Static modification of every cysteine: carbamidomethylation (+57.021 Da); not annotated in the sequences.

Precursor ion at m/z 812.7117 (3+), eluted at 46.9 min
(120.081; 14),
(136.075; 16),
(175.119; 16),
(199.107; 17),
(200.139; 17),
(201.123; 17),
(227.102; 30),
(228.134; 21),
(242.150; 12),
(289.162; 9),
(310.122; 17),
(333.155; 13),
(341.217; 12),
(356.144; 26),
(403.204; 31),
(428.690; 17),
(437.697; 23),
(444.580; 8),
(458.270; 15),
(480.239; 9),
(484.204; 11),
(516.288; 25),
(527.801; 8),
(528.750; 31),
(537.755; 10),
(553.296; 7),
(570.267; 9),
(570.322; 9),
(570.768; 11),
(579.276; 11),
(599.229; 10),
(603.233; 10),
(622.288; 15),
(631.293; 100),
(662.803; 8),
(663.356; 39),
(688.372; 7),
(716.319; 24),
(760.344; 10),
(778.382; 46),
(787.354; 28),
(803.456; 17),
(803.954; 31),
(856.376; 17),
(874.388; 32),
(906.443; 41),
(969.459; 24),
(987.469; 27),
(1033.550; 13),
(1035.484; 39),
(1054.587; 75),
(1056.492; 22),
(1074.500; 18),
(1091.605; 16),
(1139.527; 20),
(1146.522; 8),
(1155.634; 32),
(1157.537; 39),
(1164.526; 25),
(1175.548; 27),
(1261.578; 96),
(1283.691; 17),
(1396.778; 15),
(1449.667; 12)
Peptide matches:
#1 (carb)-MYGAHLASISTPEEQDFINNR, probability 0.99
Formula: C104H158N30O36S; Calculated mass: 2435.1176 Da; Precursor error: -1.8 ppm; Source protein: Brevican core protein (BCAN, Q96GW7); Species: Homo sapiens; Measured neutral mass: 2435.113 Da; Residues whose order the peaks leave open: M1-H5
Ions assigned: 631.293: y(10)²⁺; 1261.578: y(10); 778.382: y(6); 906.443: y(7); 1035.484: y(8); 1157.537: b(11)-H2O; 663.356: y(5); 874.388: b(8); 403.204: y(3); 528.750: b(10)-H2O²⁺; 227.102: int. PE; 787.354: b(7); 987.469: b(9); 1175.548: b(11); 356.144: int. PEE; 1164.526: y(9); 516.288: y(4); 969.459: b(9)-H2O; 716.319: b(6); 437.697: b(8)²⁺; 1056.492: b(10)-H2O; 228.134: int. IN; 1074.500: b(10); 199.107: int. TP; 200.139: int. IN-CO; 310.122: a(2); 856.376: b(8)-H2O; 201.123: int. SI; 428.690: b(8)-H2O²⁺; 175.119: y(1); 136.075: immonium Y; 622.288: y(10)-H2O²⁺; 120.081: immonium F; 1449.667: y(12); 484.204: int. PEEQ; 579.276: b(11)-H2O²⁺; 599.229: int. PEEQD; 537.755: b(10)²⁺; 603.233: b(5); 289.162: y(2); 1146.522: y(9)-H2O

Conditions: Taxonomy: Homo sapiens. Sample conditions: clinical group: histologically normal; time: fetal; material: brain; extract: SDS-PAGE gel protein fractionation; method: gel fractionation, LTQ Orbitrap Velos; fraction: 03. The protein sample was treated with trypsin for digestion. The method of fragmentation was HCD.